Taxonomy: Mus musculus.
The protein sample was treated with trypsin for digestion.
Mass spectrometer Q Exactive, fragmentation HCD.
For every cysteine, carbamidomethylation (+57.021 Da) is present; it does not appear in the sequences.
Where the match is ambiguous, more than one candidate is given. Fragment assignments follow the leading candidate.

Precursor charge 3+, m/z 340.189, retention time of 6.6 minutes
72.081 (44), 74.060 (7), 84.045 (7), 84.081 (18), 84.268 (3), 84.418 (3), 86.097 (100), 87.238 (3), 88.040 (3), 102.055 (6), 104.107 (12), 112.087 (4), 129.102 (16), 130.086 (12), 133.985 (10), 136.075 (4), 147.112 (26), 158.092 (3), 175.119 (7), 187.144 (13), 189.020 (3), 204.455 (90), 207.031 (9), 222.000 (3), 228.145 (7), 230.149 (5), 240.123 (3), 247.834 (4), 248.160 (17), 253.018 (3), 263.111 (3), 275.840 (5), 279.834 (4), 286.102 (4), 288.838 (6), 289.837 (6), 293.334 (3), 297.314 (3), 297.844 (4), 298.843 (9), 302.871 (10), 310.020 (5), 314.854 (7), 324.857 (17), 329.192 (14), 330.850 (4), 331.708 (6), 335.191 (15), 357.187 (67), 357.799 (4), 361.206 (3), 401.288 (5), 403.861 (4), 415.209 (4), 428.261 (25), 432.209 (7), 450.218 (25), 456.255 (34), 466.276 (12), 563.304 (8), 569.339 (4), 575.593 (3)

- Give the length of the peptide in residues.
  The peptide has 9 residues.

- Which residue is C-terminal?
  Lysine, symbol K.

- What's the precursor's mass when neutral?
  The expression (m/z − 1.00728) × 3 evaluates to 1017.545 Da.

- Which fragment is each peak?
  147.112 [y(1)]; 74.060 [y(1)^2]; 248.160 [y(2)]; 335.191 [y(3)]; 450.218 [y(4)]; 563.304 [y(5)]; 228.145 [b(2)]; 357.187 [b(3)]; 456.255 [b(4)]; 569.339 [b(5)]; 129.102 [y(1)-18]; 130.086 [y(1)-17]; 230.149 [y(2)-18]; 432.209 [y(4)-18]; 329.192 [a(3)]; 428.261 [a(4)]; 72.081 [immonium V]; 84.045 [immonium E-18]; 84.081 [immonium K-17]; 86.097 [immonium L/I]; 88.040 [immonium D]; 102.055 [immonium E]; 112.087 [immonium R-17]

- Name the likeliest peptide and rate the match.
  RAEVLDSTK
Estimated probability: 99%

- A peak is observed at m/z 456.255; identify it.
  m/z: 456.255 | Ion: b(4) | Description: the first 4 residues (RAEV), charge 1+

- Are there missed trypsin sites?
  Missed sites: 1, after R1.

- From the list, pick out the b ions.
  b2, b3, b4 and b5.